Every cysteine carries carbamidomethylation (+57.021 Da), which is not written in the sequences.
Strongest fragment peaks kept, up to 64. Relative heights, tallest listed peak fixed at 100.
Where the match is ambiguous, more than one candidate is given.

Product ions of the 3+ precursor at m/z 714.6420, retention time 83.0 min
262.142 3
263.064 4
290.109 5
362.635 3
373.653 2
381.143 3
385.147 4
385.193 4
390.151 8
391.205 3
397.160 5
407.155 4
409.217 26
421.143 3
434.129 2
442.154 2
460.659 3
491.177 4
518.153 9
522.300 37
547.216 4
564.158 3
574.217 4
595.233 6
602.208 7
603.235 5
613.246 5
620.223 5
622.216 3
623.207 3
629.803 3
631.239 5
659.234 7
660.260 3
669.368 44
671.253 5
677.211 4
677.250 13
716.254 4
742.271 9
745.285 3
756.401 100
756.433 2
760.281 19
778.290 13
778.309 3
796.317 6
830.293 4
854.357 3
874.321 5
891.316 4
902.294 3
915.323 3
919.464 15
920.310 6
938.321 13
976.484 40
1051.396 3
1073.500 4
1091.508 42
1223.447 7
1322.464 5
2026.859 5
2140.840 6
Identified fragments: 409.217 -> y(3) | 522.300 -> y(4) | 669.368 -> y(5) | 756.401 -> y(6) | 919.464 -> y(7) | 976.484 -> y(8) | 1091.508 -> y(9) | 620.223 -> b(5) | 677.250 -> b(6) | 778.290 -> b(7) | 938.321 -> b(8) | 1051.396 -> b(9) | 1223.447 -> b(11) | 391.205 -> y(3)-H2O | 1073.500 -> y(9)-H2O | 602.208 -> b(5)-H2O | 613.246 -> b(6)-CH4SO | 659.234 -> b(6)-H2O | 760.281 -> b(7)-H2O | 874.321 -> b(8)-CH4SO | 920.310 -> b(8)-H2O | 434.129 -> DGTC internal | 491.177 -> LDM[Oxidation]D internal
Best match: ELDM[Oxidation]DGTCLDGYSFIFSR - 0.99
Intensity explained: 71%; Bond coverage: 11 of 17; From protein: Plasma retinol-binding protein II (LOC113056373, A0A6P6L332)

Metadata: Enzymatic digestion was performed using trypsin. MS instrument: timsTOF Pro.